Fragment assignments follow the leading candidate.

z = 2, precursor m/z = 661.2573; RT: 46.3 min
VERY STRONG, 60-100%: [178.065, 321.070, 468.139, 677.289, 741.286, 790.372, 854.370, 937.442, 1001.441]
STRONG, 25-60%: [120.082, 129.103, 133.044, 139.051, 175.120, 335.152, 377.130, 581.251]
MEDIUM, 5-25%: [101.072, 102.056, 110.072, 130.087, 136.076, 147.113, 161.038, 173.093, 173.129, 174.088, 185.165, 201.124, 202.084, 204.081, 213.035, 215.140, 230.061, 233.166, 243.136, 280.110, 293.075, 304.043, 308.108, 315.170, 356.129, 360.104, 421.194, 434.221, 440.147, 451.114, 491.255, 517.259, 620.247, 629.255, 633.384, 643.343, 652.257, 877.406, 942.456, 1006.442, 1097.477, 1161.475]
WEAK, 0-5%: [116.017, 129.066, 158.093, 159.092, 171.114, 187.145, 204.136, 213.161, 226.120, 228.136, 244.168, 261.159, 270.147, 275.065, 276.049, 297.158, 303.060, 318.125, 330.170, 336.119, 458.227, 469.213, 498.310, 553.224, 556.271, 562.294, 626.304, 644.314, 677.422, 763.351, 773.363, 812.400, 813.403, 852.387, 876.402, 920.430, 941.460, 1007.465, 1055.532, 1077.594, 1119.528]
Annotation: imm F at 120.08, a_1 at 133.04, y_1-NH3 at 158.09, y_1 at 175.12, a_2 at 293.08, b_2-H2O at 303.06, y_2-NH3 at 318.13, b_2 at 321.07, y_2 at 335.15, internal C(+57.02)FL at 421.19, y_3 at 434.22, a_3 at 440.15, b_3 at 468.14, y_4-CH4SO at 517.26, y_4 at 581.25, precursor-CH4SO²⁺ at 629.26, precursor-H2O²⁺ at 652.26, y_5-CH4SO at 677.29, y_5 at 741.29, y_6-CH4SO at 790.37, y_6 at 854.37, y_7-CH4SO at 937.44, y_7 at 1001.44, y_8-CH4SO at 1097.48, y_8 at 1161.48
Best hit: C(+57.02)C(+57.02)FLC(+57.02)M(+15.99)VC(+57.02)R, probability 99%
PTMs: carbamidomethylation on C1, carbamidomethylation on C2, carbamidomethylation on C5, oxidation on M6 and carbamidomethylation on C8; Elemental formula: C51H84N16O15S5; Calculated monoisotopic mass: 1320.4906 Da; Precursor error: +7.2 ppm; Bond coverage: 8 of 8; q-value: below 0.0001; Protein match: Cysteine and glycine-rich protein 2 (CSRP2, Q16527); Protein positions: 33-41; Organism: Homo sapiens; Neutral mass: 1320.500 Da; Stretches of unproven order: none

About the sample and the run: Origin (species): Homo sapiens. Recorded for this sample: strain: HEK293T; material: cells; genotype: overexpression of Flag-tagged human RIPK1; treatment: anti-Flag pull-down of Flag-RIPK1; extract: anti-Flag immunoprecipitate, in-gel tryptic digest. Proteins were subjected to digestion with trypsin. Instrument = Orbitrap Fusion; fragmentation = HCD.